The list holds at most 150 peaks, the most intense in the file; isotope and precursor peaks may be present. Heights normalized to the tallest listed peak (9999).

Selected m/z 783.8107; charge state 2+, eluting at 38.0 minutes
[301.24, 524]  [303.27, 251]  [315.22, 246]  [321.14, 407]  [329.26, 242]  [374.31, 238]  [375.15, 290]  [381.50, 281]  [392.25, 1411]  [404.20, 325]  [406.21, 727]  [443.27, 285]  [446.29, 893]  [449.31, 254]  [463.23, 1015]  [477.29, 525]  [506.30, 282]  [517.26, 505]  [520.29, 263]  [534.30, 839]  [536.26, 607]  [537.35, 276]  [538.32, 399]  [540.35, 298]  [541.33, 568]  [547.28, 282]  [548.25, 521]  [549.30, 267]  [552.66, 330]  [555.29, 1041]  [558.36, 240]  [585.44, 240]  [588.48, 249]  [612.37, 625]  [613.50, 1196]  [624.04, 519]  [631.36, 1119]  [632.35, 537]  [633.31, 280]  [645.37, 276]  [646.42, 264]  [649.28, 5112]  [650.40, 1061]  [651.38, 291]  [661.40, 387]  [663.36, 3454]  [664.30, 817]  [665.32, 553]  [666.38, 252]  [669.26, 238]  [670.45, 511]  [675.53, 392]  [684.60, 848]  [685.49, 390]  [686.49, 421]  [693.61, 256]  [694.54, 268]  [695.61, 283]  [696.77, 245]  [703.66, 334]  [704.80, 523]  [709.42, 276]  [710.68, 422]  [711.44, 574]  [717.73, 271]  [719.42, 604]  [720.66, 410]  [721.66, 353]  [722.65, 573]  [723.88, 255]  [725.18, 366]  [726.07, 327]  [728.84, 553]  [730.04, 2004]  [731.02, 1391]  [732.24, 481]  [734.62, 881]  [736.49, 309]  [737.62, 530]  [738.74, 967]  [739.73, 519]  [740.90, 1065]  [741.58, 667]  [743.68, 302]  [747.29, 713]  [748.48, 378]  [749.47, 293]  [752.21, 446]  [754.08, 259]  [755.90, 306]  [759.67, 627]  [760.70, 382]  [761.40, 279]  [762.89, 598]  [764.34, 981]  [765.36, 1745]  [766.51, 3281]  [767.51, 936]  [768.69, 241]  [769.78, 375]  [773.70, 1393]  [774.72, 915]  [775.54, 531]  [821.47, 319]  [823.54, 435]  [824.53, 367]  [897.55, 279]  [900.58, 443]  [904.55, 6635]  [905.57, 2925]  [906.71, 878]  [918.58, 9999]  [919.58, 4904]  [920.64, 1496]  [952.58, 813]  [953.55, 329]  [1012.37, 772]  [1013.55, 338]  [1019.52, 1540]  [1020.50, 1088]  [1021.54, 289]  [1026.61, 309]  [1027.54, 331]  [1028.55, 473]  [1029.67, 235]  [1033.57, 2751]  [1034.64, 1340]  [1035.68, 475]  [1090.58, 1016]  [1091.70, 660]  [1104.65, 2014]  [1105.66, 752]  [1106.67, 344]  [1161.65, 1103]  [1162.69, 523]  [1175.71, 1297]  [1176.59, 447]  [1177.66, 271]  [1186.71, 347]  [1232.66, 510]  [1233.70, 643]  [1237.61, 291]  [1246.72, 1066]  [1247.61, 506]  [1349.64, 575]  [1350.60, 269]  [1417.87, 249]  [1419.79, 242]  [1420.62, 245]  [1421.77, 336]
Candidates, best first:
- C[Carbamidomethyl]C[Carbamidomethyl]AAADPHEC[Propionamide]YAK, 90%
Modified residues: carbamidomethylation on C1, carbamidomethylation on C2 and propionamide on C10 | Chemical formula: C63H95N19O22S3 | Share of listed intensity explained: 36% | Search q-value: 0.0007 | From protein: Albumin (ALB, P02768) | Organism: Homo sapiens | Neutral mass: 1565.607 Da | Order taken from the database: C10-Y11
Explained peaks: 555.29 = y4; 684.60 = y5; 821.47 = y6; 918.58 = y7; 1033.57 = y8; 1104.65 = y9; 1175.71 = y10; 1246.72 = y11; 321.14 = b2; 392.25 = b3; 463.23 = b4; 534.30 = b5; 649.28 = b6; 1349.64 = b11; 1420.62 = b12; 900.58 = y7-H2O; 303.27 = b2-H2O; 374.31 = b3-H2O; 446.29 = b4-NH3; 631.36 = b6-H2O; 506.30 = a5; 632.35 = b6-H2O 13C; 650.40 = b6 13C; 685.49 = y5 13C; 919.58 = y7 13C; 1034.64 = y8 13C; 1105.66 = y9 13C; 1176.59 = y10 13C; 1247.61 = y11 13C; 1350.60 = b11 13C

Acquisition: The sample originates from Homo sapiens. Conditions of this sample: material: carotid atherosclerotic plaque tissue; clinical group: carotid atherosclerosis; method: SDS-PAGE in-gel tryptic digest, label-free LC-MS/MS; fraction: gel band 160701145910. Proteolysis: trypsin. Peptide fragmentation: CID. The fragment scans are low resolution (about ±0.5 m/z).